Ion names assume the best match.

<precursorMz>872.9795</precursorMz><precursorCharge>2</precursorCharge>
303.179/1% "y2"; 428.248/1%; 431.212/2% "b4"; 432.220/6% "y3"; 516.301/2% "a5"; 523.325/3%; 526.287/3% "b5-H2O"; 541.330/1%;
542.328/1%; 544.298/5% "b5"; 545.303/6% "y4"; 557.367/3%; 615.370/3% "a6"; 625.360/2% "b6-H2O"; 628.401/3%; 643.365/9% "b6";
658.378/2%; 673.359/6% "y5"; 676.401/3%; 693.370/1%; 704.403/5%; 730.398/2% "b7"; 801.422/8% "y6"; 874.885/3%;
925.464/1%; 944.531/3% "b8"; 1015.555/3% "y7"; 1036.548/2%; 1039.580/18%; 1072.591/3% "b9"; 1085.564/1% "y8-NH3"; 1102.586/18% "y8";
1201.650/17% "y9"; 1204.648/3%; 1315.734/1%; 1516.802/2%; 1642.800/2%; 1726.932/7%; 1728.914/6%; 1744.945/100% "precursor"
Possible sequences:
- LTDTLVSK[hydroxyisobutyryl]QQLEQR	90%
Elemental formula: C74H129N21O27
Monoisotopic mass: 1743.9367 Da
Precursor mass error: +4.5 ppm
Bond coverage: 9 of 13
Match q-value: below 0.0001
Organism: Mus musculus

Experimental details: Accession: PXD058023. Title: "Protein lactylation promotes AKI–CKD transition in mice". This one is from Mus musculus. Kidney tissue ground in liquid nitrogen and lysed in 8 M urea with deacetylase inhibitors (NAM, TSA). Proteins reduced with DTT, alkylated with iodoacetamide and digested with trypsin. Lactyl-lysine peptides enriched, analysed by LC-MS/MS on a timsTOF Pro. Conditions of this sample: material: kidney. The peptides come from proteins digested with trypsin. Data were collected on timsTOF Pro. Charge deconvolution was applied to those fragments whose charge was readable.